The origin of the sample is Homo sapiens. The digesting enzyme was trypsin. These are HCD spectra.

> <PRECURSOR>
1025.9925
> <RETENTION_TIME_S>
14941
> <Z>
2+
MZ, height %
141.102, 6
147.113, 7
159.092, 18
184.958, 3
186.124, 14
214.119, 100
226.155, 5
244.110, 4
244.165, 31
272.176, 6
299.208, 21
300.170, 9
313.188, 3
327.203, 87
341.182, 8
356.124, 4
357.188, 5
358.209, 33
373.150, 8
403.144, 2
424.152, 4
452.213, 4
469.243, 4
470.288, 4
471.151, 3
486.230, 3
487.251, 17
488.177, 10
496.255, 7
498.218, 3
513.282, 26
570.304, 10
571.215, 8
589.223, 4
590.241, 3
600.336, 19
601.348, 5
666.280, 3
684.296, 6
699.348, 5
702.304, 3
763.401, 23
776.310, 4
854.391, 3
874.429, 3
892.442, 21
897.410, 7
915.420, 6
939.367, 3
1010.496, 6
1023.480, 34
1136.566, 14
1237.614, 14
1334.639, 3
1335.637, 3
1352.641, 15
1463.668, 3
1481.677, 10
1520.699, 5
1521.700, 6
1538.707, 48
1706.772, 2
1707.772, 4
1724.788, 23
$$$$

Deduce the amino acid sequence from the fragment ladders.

Precursor record: m/z 1025.9925 | charge 2+ | neutral mass 2049.970 Da.

The y series goes from the C-terminus, and its starting value is water plus a proton (19.018):
y1 147.113: +128.095 = K
y2 244.165: +97.052 = P
y3 358.209: +114.044 = N
y4 487.251: +129.042 = E
y5 600.336: +113.085 = L/I
y6 763.401: +163.065 = Y
y7 892.442: +129.041 = E
y8 1023.480: +131.038 = M
y9 1136.566: +113.086 = L/I
y10 1237.614: +101.048 = T
y11 1352.641: +115.027 = D
y12 1481.677: +129.036 = E
y13 1538.707: +57.030 = G
y14 1724.788: +186.081 = W
Remaining mass between the last y ion and MH+: 326.19 = a gap (residues unknown)

b fragments, read from the N-terminus, starting with one proton (1.007):
b2 214.119: +213.112 = possibly G + R, or N + V
b3 327.203: +113.084 = L/I
b4 513.282: +186.079 = W
b5 570.304: +57.022 = G
b6 699.348: +129.044 = E
b8 915.420: +216.072 = possibly D + T, or E + S

That gives [213.112]LWGEDTLMEYLENPK; these steps do not settle the rest. I and L are not distinguished.

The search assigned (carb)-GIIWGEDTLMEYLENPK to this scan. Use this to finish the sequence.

(carb)-GI accounts for the 213.112 gap (calc. 213.111).
Whole peptide: calculated 2049.972 Da, measured 2049.970.

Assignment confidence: 99%
Peaks accounted for: 147.113 = y1, 244.165 = y2, 358.209 = y3, 487.251 = y4, 600.336 = y5, 763.401 = y6, 892.442 = y7, 1023.480 = y8, 1136.566 = y9, 1237.614 = y10, 1352.641 = y11, 1481.677 = y12, 1538.707 = y13, 1724.788 = y14, 214.119 = b2, 327.203 = b3, 513.282 = b4, 570.304 = b5, 699.348 = b6, 915.420 = b8, 226.155 = y2-H2O, 341.182 = y3-NH3, 469.243 = y4-H2O, 874.429 = y7-H2O, 1334.639 = y11-H2O, 1463.668 = y12-H2O, 1520.699 = y13-H2O, 1706.772 = y14-H2O, 1707.772 = y14-NH3, 854.391 = y14-NH3^2+, 897.410 = b8-H2O, 1010.496 = b9-H2O, 186.124 = a2, 299.208 = a3, 244.110 = internal WG, 272.176 = internal IW-CO, 300.170 = internal IW, 373.150 = internal WGE, 403.144 = internal GEDT, 424.152 = internal MEY, 488.177 = internal WGED, 159.092 = Imm-W, 1335.637 = y11-H2O 13C, 1521.700 = y13-H2O 13C